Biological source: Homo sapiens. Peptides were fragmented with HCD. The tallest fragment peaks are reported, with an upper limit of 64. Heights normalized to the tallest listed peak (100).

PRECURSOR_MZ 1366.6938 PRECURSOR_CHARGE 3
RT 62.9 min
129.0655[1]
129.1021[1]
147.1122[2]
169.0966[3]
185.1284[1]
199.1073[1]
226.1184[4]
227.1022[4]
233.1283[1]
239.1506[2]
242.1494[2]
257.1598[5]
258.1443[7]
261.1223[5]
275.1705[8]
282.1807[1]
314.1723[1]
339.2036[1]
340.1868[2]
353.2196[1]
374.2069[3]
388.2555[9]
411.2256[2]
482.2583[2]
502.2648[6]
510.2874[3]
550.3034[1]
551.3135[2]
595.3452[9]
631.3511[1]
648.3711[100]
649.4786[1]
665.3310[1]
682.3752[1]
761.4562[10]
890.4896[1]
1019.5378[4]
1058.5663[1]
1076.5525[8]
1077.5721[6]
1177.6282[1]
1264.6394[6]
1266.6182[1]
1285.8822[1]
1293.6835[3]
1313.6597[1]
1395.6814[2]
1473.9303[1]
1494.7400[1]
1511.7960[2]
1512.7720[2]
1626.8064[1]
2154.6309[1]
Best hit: LAEPAISGGQQQLAFDPQLGTAPEIAVMSTGEEIPYLQK (almost certain, 99%)
Mods: none
Elemental formula: C182H289N45O60S
Protein: Odontogenic ameloblast-associated protein (ODAM, A1E959)
Protein positions: 189-227
Observed mass: 4097.060 Da
Residues the ladder does not order: L1-A2, G8-L13, A14-F15, P17-A26, S29-T30
Peaks accounted for: y1-H2O = 129.1021 | y1 = 147.1122 | int(PA) = 169.0966 | b2 = 185.1284 | int(EP-CO) = 199.1073 | int(PQ) = 226.1184 | int(EP) = 227.1022 | int(PY-CO) = 233.1283 | int(QL) = 242.1494 | y2-H2O = 257.1598 | y2-NH3 = 258.1443 | int(PY) = 261.1223 | y2 = 275.1705 | int(PAI) = 282.1807 | b3 = 314.1723 | int(PQL) = 339.2036 | int(PEI) = 340.1868 | int(IPY) = 374.2069 | y3 = 388.2555 | b4 = 411.2256 | b5 = 482.2583 | int(PYLQ) = 502.2648 | y4 = 551.3135 | b6 = 595.3452 | y5-NH3 = 631.3511 | y5 = 648.3711 | b7 = 682.3752 | y6 = 761.4562 | y7 = 890.4896 | y8 = 1019.5378 | y9-H2O = 1058.5663 | y9 = 1076.5525 | y11 = 1264.6394 | b13 = 1293.6835 | y12 = 1395.6814 | y13 = 1494.7400 | b15 = 1511.7960 | b16 = 1626.8064